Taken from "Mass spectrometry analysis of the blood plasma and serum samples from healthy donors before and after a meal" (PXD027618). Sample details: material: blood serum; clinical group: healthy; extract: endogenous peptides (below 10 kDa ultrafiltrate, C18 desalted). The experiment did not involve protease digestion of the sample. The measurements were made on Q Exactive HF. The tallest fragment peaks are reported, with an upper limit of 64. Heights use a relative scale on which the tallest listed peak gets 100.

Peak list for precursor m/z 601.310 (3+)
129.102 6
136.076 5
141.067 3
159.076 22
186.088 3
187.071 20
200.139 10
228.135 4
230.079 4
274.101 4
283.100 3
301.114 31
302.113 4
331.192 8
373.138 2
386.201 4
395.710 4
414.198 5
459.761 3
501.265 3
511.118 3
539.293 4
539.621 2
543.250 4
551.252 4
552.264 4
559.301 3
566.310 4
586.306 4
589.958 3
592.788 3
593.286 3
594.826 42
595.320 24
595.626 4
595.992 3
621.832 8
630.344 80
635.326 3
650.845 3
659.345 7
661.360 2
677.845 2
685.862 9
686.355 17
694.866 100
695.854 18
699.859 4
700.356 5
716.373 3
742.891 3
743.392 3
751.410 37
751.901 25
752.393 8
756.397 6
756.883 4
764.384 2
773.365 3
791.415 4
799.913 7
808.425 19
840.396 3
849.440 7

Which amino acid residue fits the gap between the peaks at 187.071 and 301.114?
Subtraction gives 114.043, which matches the residue mass of asparagine (N) (114.043).

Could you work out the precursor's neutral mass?
That works out to 1800.908 Da: (m/z − 1.00728) × 3.

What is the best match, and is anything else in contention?
DANLEAGNVKETRASRA (confident, 99%)

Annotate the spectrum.
159.076 -> a(2), 186.088 -> int AN, 187.071 -> b(2), 200.139 -> int NL-CO, 228.135 -> int NL, 283.100 -> b(3)-H2O, 301.114 -> b(3), 331.192 -> y(6)++, 386.201 -> a(4), 395.710 -> y(7)++, 414.198 -> b(4), 459.761 -> y(8)++, 543.250 -> b(5), 566.310 -> y(10)++, 586.306 -> y(11)-NH3++, 594.826 -> y(11)++, 595.626 -> precursor-NH3+++, 621.832 -> y(12)-NH3++, 630.344 -> y(12)++, 685.862 -> y(13)-H2O++, 686.355 -> y(13)-NH3++, 694.866 -> y(13)++, 699.859 -> b(13)++, 700.356 -> b(13)++ 13C, 742.891 -> y(14)-NH3++, 743.392 -> y(14)-NH3++ 13C, 751.410 -> y(14)++, 799.913 -> y(15)-NH3++, 808.425 -> y(15)++